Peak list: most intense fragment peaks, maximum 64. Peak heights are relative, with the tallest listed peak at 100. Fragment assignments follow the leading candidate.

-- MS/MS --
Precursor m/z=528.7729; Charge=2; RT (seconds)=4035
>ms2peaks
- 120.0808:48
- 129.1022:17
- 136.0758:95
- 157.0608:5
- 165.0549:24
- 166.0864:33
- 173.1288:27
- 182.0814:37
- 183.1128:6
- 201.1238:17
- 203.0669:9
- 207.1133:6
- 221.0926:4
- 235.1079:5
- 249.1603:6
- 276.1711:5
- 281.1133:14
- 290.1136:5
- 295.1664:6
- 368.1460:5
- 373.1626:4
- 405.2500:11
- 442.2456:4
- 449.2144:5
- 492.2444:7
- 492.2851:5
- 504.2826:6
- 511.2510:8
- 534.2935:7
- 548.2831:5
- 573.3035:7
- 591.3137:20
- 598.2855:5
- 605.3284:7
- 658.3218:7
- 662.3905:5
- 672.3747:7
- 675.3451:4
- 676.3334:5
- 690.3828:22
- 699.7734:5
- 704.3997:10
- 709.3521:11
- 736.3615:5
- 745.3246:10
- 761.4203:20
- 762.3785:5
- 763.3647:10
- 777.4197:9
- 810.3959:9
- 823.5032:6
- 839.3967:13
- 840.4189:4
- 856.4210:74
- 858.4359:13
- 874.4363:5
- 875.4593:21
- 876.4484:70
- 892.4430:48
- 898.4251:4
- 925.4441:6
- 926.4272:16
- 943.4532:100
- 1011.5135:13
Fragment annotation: [(182.0814, "y1 +Y"), (709.3521, "y6"), (856.4210, "y7 +F"), (943.4532, "y8 +S"), (201.1238, "b2 +IS"), (605.3284, "b5 +FKE"), (704.3997, "b6 +V"), (761.4203, "b7 +G"), (875.4593, "b8 +N"), (839.3967, "y7-17"), (925.4441, "y8-18"), (926.4272, "y8-17"), (183.1128, "b2-18"), (858.4359, "b8-17"), (173.1288, "a2"), (207.1133, "internal-SF-28"), (235.1079, "internal-SF"), (276.1711, "internal-FK"), (492.2444, "internal-SFKE"), (504.2826, "internal-FKEV"), (120.0808, "F immonium"), (136.0758, "Y immonium")]
Candidate peptides:
1) ISFKEVGNY 0.99
Modified residues: none; Theoretical neutral mass: 1055.5288 Da; Explained intensity: 54%; Cleavages seen: 7 of 8; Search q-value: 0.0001; Organism: Homo sapiens; Order not shown by the fragments: K4-E5
Likely co-fragmented peptide: KYIEGVSDF [z=2] - y1 166.0864, y2 281.1133, y3 368.1460, b3 405.2500, b4 534.2935, b5 591.3137, b6 690.3828, b7 777.4197, b8 892.4430

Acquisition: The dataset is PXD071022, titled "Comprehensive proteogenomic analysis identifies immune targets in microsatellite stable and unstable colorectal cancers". Organism(s): Homo sapiens. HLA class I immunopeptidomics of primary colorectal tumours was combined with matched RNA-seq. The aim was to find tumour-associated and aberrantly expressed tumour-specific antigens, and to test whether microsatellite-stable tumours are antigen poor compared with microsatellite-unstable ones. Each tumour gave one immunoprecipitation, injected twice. The sample: material: primary tumor tissue (colon); clinical group: colorectal adenocarcinoma; extract: HLA class I peptides (W6/32 immunoprecipitation). The workflow contained no protease digestion step. The peptides were measured on Orbitrap Ascend.